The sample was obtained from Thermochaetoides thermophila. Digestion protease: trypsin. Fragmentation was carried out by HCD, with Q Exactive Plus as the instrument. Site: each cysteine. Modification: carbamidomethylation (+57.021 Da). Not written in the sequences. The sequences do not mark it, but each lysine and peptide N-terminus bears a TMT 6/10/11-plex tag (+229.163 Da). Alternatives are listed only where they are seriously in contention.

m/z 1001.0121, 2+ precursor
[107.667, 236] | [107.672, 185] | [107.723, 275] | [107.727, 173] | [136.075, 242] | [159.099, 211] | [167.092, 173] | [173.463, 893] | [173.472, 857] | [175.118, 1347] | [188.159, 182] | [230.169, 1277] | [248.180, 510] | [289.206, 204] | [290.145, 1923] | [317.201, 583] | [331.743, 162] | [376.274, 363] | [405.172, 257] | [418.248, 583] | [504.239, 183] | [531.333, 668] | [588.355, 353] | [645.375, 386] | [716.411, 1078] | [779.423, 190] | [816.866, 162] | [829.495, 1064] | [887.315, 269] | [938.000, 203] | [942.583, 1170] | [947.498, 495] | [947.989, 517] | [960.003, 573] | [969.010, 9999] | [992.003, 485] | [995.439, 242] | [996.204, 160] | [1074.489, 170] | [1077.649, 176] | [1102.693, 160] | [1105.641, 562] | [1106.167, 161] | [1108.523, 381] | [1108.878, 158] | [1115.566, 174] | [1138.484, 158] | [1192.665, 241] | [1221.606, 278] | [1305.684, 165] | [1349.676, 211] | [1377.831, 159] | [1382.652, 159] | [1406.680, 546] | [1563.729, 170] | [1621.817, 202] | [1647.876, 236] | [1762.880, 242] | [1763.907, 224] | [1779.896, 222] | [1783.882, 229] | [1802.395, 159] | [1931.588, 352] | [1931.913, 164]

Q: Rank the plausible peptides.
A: STLGGAILYSTGM[Oxidation]VDDR
Confidence in the match: 99%

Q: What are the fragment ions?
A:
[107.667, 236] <?> | [107.672, 185] <?> | [107.723, 275] <?> | [107.727, 173] <?> | [136.075, 242] <imm Y> | [159.099, 211] <?> | [167.092, 173] <?> | [173.463, 893] <?> | [173.472, 857] <?> | [175.118, 1347] <y_1> | [188.159, 182] <?> | [230.169, 1277] <intact tag> | [248.180, 510] <?> | [289.206, 204] <a_1> | [290.145, 1923] <y_2> | [317.201, 583] <b_1> | [331.743, 162] <?> | [376.274, 363] <?> | [405.172, 257] <y_3> | [418.248, 583] <b_2> | [504.239, 183] <y_4> | [531.333, 668] <b_3> | [588.355, 353] <b_4> | [645.375, 386] <b_5> | [716.411, 1078] <b_6> | [779.423, 190] <?> | [816.866, 162] <?> | [829.495, 1064] <b_7> | [887.315, 269] <?> | [938.000, 203] <?> | [942.583, 1170] <b_8> | [947.498, 495] <?> | [947.989, 517] <?> | [960.003, 573] <?> | [969.010, 9999] <precursor-CH4SO++> | [992.003, 485] <precursor-H2O++> | [995.439, 242] <y_9-CH4SO> | [996.204, 160] <?> | [1074.489, 170] <?> | [1077.649, 176] <a_9> | [1102.693, 160] <?> | [1105.641, 562] <b_9> | [1106.167, 161] <?> | [1108.523, 381] <y_10-CH4SO> | [1108.878, 158] <?> | [1115.566, 174] <?> | [1138.484, 158] <?> | [1192.665, 241] <b_10> | [1221.606, 278] <y_11-CH4SO> | [1305.684, 165] <?> | [1349.676, 211] <?> | [1377.831, 159] <?> | [1382.652, 159] <?> | [1406.680, 546] <y_14-CH4SO> | [1563.729, 170] <?> | [1621.817, 202] <?> | [1647.876, 236] <b_15-CH4SO> | [1762.880, 242] <?> | [1763.907, 224] <?> | [1779.896, 222] <?> | [1783.882, 229] <?> | [1802.395, 159] <?> | [1931.588, 352] <?> | [1931.913, 164] <?>